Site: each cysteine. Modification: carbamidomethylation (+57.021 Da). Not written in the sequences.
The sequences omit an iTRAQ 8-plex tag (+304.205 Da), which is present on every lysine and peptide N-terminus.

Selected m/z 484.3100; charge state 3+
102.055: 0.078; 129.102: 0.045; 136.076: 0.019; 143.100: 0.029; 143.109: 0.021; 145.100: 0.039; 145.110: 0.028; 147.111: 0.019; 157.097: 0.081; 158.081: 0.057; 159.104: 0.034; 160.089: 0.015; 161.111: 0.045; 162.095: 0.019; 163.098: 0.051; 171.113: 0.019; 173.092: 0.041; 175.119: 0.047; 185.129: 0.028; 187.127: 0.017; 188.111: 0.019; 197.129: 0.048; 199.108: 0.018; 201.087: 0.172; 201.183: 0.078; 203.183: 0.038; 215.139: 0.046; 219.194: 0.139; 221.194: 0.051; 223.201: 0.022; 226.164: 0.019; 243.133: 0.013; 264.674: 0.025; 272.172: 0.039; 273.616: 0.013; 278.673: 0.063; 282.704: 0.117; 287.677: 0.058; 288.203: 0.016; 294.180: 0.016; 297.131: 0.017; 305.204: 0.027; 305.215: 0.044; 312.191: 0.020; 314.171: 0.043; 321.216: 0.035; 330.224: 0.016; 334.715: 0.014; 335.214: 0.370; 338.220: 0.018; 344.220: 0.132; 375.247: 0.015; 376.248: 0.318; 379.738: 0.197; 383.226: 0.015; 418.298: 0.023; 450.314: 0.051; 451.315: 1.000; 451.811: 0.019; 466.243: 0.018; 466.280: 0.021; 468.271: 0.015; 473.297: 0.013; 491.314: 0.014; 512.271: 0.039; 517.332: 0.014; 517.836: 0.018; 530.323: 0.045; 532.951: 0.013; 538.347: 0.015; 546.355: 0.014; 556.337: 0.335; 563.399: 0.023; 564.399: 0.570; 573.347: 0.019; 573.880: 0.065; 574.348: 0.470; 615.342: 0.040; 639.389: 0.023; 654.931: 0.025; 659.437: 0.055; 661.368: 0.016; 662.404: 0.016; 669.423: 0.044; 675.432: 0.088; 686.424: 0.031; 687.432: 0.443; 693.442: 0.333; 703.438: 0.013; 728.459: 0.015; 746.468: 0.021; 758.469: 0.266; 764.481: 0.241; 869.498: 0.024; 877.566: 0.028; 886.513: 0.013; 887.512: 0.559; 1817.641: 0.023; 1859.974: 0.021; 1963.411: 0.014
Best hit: APTLAEIK - very high, 99%
Chemical formula: C52[13C]14H115N15[15N]2O18; Share of listed intensity explained: 69%; Cleavages seen: 7 of 7; Measured neutral mass: 1449.908 Da
Assigned peaks: {"451.315": "y1", "226.164": "y1^2", "564.399": "y2", "282.704": "y2^2", "693.442": "y3", "764.481": "y4", "877.566": "y5", "376.248": "b1", "473.297": "b2", "574.348": "b3", "687.432": "b4", "758.469": "b5", "887.512": "b6", "675.432": "y3-18", "338.220": "y3-18^2", "746.468": "y4-18", "556.337": "b3-18", "669.423": "b4-18", "869.498": "b6-18", "546.355": "a3", "659.437": "a4", "171.113": "internal PT-28", "173.092": "internal AE-28", "185.129": "internal LA", "197.129": "internal TL-18", "199.108": "internal PT", "201.087": "internal AE", "215.139": "internal TL", "243.133": "internal EI", "294.180": "internal PTL-18", "312.191": "internal PTL", "314.171": "internal LAE", "383.226": "internal PTLA", "512.271": "internal PTLAE", "102.055": "Imm-E", "305.215": "intact tag"}

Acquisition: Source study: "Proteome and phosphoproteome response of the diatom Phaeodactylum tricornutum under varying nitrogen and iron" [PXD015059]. Species: Phaeodactylum tricornutum. Recorded for this sample: material: cells; fraction: fraction 4. Mass spectrometer: LTQ Orbitrap Velos.